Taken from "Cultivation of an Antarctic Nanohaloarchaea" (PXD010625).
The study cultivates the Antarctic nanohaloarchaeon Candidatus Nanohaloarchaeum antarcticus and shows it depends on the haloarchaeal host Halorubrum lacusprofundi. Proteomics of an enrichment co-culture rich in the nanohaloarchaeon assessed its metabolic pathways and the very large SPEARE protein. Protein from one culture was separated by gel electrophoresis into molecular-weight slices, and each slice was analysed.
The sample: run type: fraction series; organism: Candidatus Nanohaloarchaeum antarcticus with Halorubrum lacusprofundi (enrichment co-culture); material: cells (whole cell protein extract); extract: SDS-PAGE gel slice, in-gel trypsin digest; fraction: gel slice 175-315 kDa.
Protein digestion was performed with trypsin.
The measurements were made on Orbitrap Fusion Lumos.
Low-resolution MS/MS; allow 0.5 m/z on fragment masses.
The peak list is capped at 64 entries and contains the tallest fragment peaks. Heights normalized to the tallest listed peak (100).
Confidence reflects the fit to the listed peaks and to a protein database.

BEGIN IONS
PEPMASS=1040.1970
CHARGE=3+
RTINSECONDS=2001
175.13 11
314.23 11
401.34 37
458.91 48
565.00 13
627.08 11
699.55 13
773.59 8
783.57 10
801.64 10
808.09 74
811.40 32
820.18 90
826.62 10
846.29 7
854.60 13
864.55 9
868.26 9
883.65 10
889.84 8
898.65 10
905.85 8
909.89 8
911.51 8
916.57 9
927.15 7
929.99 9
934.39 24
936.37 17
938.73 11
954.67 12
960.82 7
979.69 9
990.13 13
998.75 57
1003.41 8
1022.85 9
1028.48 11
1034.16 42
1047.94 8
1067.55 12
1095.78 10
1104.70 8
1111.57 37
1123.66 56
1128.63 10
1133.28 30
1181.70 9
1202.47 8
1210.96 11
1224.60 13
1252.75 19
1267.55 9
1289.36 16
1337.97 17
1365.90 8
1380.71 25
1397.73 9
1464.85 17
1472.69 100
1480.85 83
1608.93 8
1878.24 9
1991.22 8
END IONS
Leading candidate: LAEIVGDRGPDEIDQIGVLPDDRQNIDR (99%)
Modified residues: none; Formula: C131H216N40O48; Calculated monoisotopic mass: 3117.5691 Da; Intensity explained: 78%; Cleavages seen: 17 of 27; Neutral mass: 3117.569 Da; Residues whose order the peaks leave open: L1-E3, I4-G6, P10-D11, P20-D21, R23-D27
What each peak is: [(175.13, "y1 +R"), (801.64, "y6"), (401.34, "y6²⁺"), (916.57, "y7 +D"), (458.91, "y7²⁺"), (1128.63, "y9 +PD"), (565.00, "y9²⁺"), (1397.73, "y12 +GVL"), (699.55, "y12²⁺"), (820.18, "y14²⁺ +QI"), (934.39, "y16²⁺ +ID"), (998.75, "y17²⁺ +E"), (1104.70, "y19²⁺ +PD"), (1133.28, "y20²⁺ +G"), (1210.96, "y21²⁺ +R"), (808.09, "y21³⁺"), (846.29, "y22³⁺ +D"), (314.23, "b3 +LAE"), (854.60, "b8"), (911.51, "b9 +G"), (1123.66, "b11 +PD"), (1252.75, "b12 +E"), (627.08, "b12²⁺"), (1365.90, "b13 +I"), (1480.85, "b14 +D"), (1608.93, "b15 +Q"), (889.84, "b17²⁺ +IG"), (1878.24, "b18 +V"), (1991.22, "b19 +L"), (1472.69, "b27²⁺"), (783.57, "y6-H2O"), (1111.57, "y9-NH3"), (1380.71, "y12-NH3"), (1047.94, "y18-NH3²⁺"), (1202.47, "y21-H2O²⁺"), (826.62, "a8"), (883.65, "a9"), (1095.78, "y19-H2O²⁺ or a11"), (1224.60, "y10-NH3 or a12"), (1034.16, "p-H2O³⁺")]